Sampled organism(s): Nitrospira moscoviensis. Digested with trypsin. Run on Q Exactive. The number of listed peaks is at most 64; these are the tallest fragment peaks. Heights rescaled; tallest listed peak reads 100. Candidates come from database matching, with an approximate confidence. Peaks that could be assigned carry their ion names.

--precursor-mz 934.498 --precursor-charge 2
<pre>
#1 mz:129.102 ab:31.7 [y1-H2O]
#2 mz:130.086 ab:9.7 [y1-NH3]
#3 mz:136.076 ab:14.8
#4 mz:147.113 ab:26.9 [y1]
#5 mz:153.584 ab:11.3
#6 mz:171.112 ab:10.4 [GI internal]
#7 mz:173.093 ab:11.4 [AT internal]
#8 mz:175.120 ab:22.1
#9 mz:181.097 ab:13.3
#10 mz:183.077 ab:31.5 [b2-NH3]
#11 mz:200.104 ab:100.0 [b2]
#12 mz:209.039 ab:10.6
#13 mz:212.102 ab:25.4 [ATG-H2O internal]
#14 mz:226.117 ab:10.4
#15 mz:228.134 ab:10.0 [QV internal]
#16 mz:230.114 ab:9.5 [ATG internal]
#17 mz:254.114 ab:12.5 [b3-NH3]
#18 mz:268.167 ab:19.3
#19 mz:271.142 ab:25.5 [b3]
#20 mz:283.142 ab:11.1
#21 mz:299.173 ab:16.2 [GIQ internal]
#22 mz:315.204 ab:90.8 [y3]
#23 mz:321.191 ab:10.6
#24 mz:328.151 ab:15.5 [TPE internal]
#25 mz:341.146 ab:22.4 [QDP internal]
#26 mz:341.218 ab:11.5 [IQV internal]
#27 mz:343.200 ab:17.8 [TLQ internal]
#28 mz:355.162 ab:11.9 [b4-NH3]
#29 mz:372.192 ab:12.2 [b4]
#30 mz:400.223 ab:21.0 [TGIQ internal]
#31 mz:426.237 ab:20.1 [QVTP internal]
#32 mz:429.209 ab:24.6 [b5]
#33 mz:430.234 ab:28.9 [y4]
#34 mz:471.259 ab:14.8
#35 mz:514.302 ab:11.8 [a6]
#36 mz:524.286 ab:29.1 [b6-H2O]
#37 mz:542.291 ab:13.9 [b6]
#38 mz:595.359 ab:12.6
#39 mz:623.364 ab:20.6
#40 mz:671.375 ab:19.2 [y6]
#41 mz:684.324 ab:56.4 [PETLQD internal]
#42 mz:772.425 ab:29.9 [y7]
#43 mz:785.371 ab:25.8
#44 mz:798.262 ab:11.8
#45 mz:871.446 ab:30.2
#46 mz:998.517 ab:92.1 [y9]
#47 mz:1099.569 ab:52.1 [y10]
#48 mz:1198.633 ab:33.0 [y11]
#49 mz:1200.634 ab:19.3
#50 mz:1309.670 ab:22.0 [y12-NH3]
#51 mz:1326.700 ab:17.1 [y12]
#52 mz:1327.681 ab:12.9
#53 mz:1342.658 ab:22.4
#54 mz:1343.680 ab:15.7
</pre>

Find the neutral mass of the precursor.
From (m/z − 1.00728) × 2 we get 1866.981 Da.

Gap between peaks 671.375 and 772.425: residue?
Observed difference: 101.050. Matching residue: threonine (T). Residue mass: 101.048.

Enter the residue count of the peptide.
Residue count: 18.

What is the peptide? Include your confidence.
AQATGIQVTPETLQDPAK
Match probability: 0.99